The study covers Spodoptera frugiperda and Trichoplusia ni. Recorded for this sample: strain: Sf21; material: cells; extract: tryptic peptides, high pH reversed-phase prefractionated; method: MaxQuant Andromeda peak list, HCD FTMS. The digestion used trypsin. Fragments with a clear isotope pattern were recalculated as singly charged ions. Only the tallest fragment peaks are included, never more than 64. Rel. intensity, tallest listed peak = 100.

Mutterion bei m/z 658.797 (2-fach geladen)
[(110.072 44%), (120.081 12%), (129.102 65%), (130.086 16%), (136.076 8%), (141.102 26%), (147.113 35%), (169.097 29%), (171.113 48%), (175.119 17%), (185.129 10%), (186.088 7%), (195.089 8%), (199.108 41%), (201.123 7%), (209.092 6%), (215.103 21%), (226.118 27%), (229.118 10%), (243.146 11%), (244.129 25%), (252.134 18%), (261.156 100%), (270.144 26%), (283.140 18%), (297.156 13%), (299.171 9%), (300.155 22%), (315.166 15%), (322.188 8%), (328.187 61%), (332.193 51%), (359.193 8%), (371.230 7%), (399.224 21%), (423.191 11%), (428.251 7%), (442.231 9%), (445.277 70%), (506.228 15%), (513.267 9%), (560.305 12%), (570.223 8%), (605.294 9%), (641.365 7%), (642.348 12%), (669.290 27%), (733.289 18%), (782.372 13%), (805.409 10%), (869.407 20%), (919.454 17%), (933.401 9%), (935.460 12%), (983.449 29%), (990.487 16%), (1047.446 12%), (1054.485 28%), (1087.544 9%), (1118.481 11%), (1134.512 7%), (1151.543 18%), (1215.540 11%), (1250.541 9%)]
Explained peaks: y1 +K at 147.113 | y3 +M[Oxidation]E at 423.191 | y4 +M[Oxidation] at 570.223 | y5 +Y at 733.289 | y7 +SL at 933.401 | y8 +N at 1047.446 | y9 +A at 1118.481 | y10 +P at 1215.540 | b2 +TP at 199.108 | b3 +A at 270.144 | y1-18 at 129.102 | y1-17 at 130.086 | y3-64 at 359.193 | y4-64 at 506.228 | y5-64 at 669.290 | y6-64 at 782.372 | y7-64 at 869.407 | y8-64 at 983.449 | y9-64 at 1054.485 | y10-64 at 1151.543 | b3-18 at 252.134 | a2 at 171.113 | internal PAN at 283.140 | internal NSL-18 at 297.156 | internal NSL at 315.166 | immonium Y at 136.076
Possible peptides:
1. TPANSLYM[Oxidation]M[Oxidation]EK, probability 99%
Modified residues: oxidation on M8 and oxidation on M9
Intensity explained: 42%
Backbone bonds with an ion: 8 of 10
Observed mass: 1315.579 Da
Stretches of unproven order: S5-L6, M9-E10